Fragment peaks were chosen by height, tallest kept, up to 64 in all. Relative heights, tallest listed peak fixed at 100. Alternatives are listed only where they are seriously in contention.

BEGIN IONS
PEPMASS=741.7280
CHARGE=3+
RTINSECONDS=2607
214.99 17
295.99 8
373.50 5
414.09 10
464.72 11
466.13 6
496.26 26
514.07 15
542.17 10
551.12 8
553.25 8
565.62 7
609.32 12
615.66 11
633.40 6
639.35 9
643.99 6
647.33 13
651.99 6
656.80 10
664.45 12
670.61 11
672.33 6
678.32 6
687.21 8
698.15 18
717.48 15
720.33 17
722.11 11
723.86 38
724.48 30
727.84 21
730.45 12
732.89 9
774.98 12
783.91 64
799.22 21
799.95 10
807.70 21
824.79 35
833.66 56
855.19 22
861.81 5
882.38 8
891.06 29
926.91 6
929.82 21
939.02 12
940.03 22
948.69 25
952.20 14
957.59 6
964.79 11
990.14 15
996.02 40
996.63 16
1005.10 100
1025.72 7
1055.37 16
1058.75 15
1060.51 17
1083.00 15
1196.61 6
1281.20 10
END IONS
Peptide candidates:
- LTIDDVGDTISRGGTILYSAR (confident)
Mods: none
Molecular formula: C95H159N27O34
Theoretical neutral mass: 2222.1543 Da
Error: +3.5 ppm
Backbone bonds with an ion: 13 of 20
Species: Trichococcus patagoniensis
Order not shown by the fragments: G7-D8, I10-S11, G14-I16, Y18-R21
Fragment annotation: 214.99 (b2), 496.26 (y4), 565.62 (b11^2), 609.32 (y5), 639.35 (b6-H2O), 643.99 (b12^2), 647.33 (y12^2), 670.61 (y19^3), 672.33 (b13^2), 698.15 (y13^2), 783.91 (y15^2), 824.79 (y16-H2O^2 or y16-NH3^2), 833.66 (y16^2), 891.06 (y17^2), 948.69 (y18^2), 996.02 (y19-H2O^2), 1005.10 (y19^2), 1055.37 (y20^2)

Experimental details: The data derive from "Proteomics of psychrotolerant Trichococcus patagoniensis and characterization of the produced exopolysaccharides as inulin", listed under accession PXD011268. Biological source: Trichococcus patagoniensis. Sample conditions: strain: DSM 18806T; material: cells; treatment: growth at 30 °C; extract: French press lysate, in-gel tryptic digest; fraction: gel slice c. Proteins were digested with trypsin. Fragment spectra were generated by CID and measured on LTQ Orbitrap. Expect fragment mass errors of up to 0.5 m/z.